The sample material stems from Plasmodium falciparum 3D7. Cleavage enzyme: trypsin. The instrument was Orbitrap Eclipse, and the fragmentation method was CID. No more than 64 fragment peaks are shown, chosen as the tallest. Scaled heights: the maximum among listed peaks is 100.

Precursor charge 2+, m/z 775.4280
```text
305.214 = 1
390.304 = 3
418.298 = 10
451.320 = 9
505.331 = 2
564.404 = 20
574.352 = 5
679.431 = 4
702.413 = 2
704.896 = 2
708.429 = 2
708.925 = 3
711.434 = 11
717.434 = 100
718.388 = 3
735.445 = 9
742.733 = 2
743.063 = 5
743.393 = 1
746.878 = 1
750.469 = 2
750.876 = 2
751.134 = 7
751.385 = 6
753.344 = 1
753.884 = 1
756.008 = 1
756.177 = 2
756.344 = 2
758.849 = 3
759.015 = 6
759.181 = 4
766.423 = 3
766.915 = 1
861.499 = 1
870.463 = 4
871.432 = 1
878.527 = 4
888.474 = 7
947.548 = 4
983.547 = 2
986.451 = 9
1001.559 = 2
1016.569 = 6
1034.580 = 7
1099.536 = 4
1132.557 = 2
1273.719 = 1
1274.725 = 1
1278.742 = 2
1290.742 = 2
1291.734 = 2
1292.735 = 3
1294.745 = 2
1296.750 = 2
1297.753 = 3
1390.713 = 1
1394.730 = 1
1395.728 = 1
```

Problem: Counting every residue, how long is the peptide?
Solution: The peptide is 8 residues long.

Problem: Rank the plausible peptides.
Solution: (tmtpro)-ISS(ph)QADIK(tmtpro) [near certain, 98%]

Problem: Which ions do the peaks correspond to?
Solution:
305.214 intact tag
390.304 a1
418.298 b1
451.320 y1
505.331 b2
564.404 y2
574.352 b3-H3PO4
679.431 y3
702.413 b4-H3PO4
750.469 y4
766.423 parent-H2O++
766.915 parent-NH3++
861.499 y5-NH3
871.432 b5
878.527 y5
888.474 b6-H3PO4
947.548 y6-H3PO4
986.451 b6
1001.559 b7-H3PO4
1034.580 y7-H3PO4
1099.536 b7
1132.557 y7

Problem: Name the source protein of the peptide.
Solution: serine--tRNA ligase (PF3D7_0717700, Q8IBS3), residues 280 to 287.

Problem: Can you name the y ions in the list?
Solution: y1, y2, y3, y4, y5 and y7.